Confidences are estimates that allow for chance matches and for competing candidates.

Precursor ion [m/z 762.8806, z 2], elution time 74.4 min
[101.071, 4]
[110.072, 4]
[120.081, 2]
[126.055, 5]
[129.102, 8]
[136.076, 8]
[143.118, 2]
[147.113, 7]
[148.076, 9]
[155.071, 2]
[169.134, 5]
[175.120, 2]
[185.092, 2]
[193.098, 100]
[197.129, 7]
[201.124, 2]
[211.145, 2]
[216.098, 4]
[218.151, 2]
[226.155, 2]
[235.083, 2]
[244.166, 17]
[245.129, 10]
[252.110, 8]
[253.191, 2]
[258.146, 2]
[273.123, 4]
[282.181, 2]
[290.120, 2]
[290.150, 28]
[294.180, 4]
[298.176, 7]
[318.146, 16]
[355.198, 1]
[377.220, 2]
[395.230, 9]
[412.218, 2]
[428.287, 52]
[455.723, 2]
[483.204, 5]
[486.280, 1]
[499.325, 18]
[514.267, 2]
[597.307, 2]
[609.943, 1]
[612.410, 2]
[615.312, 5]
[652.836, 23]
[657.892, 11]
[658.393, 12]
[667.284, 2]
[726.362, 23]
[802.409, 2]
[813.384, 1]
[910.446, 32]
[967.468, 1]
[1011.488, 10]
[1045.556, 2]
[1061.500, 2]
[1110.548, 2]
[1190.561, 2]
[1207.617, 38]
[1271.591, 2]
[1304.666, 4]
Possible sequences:
1. (+57.02)-YPPVTPSPPC(+57.02)QPK - 85%
Modifications: carbamidomethylation on the N-terminus and carbamidomethylation on C10; Molecular formula: C69H105N17O20S; Theoretical neutral mass: 1523.7443 Da; Matched intensity: 68%; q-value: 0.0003; Residues the ladder does not order: P8-Q11
Matched peaks: 193.10 a1; 1207.62 y11; 910.45 y8; 290.15 a2; 652.84 y12++; 726.36 y6; 244.17 y2; 318.15 b2; 1011.49 y9; 395.23 int PPVT; 129.10 y1-H2O; 136.08 immonium Y; 197.13 int PV; 147.11 y1; 298.18 int PVT; 615.31 b5; 483.20 int PPC(+57.02)Q; 169.13 int PV-CO; 1304.67 y12; 294.18 int PPV; 101.07 immonium Q; 201.12 int VT; 226.16 y2-H2O; 514.27 b4; 667.28 int PSPPC(+57.02)Q; 597.31 b5-H2O; 1110.55 y10; 455.72 y8++; 185.09 int PS; 355.20 y3-NH3; 813.38 y7

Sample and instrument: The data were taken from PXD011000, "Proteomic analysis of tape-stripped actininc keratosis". Species of origin: Homo sapiens. Sample conditions: material: skin stratum corneum (tape strip); clinical group: normal skin. Enzyme used for proteolysis: trypsin. Mass spectrometer Q Exactive, fragmentation HCD.